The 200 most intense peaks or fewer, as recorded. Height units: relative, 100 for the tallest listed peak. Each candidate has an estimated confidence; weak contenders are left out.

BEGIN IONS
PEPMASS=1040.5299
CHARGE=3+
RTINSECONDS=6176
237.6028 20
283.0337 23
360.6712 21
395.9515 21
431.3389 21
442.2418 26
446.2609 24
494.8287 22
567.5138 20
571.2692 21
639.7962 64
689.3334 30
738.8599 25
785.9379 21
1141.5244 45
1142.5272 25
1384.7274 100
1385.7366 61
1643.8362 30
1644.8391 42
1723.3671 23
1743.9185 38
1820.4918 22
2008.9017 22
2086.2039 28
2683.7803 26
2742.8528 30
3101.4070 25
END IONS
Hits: {"GAVDEC(cam)KPANVHVVTGTPEETANILAGLEK": "60%"}
Neutral mass: 3118.568 Da
Annotated peaks: 1384.7274 y13, 639.7962 b12^2+, 1385.7366 y13 13C, 1141.5244 b11, 1644.8391 y16 13C, 1643.8362 y16, 689.3334 b13^2+, 1142.5272 b11 13C, 738.8599 b14^2+, 446.2609 y4, 571.2692 b11^2+

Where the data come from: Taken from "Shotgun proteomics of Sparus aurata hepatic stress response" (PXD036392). In terms of species, the sample is from Sparus aurata. The sample: material: liver; trial: net handling; time: 45 days. The protease used was trypsin. For these measurements the instrument was Q Exactive.